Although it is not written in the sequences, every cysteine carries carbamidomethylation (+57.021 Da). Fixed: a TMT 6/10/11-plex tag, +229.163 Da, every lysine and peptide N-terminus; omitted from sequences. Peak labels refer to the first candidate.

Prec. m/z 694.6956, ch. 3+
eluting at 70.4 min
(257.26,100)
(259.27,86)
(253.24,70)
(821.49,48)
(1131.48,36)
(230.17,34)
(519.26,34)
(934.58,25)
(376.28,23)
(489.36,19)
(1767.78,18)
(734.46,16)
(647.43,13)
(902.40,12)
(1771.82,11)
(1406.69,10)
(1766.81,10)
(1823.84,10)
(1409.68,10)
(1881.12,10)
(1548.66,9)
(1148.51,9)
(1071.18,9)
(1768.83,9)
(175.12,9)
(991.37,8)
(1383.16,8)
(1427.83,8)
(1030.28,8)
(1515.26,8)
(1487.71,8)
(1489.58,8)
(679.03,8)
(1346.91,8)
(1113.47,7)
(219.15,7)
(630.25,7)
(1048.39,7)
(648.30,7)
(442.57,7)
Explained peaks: 376.28 is y1 +K; 489.36 is y2 +I; 647.43 is y4 +SA; 734.46 is y5 +S; 821.49 is y6 +S; 934.58 is y7 +I; 519.26 is b3 +SSD; 648.30 is b4 +E; 1148.51 is b8; 902.40 is b6-NH3; 1131.48 is b8-NH3; 230.17 is whole tag
Candidate peptides:
1. SSDERDNDISSSAIK | 99%
Formula: C79[13C]8H146N22[15N]2O34
Monoisotopic mass: 2081.0642 Da
Matched intensity: 37%
Bonds covered: 8 of 14
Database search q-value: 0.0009
Protein match: Phosphoinositide phospholipase C (MGAL_10B076916, A0A8B6EKP0)
Observed mass: 2081.065 Da
Residues whose order the peaks leave open: S1-D3, R5-D8, S12-A13

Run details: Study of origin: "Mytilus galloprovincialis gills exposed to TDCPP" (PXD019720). The sample was obtained from Mytilus galloprovincialis. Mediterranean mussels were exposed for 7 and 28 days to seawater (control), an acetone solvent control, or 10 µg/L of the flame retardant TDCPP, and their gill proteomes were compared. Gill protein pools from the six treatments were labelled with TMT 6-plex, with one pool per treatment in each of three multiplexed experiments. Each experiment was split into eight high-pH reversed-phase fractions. Sample conditions: run type: fraction series; material: gills; mixed conditions: control, solvent control (acetone) and TDCPP 10 µg/L at 7 and 28 days; extract: high pH reversed-phase peptide fraction; fraction: fraction 1. Digestion of the proteins employed trypsin. Acquisition instrument: LTQ Orbitrap Elite.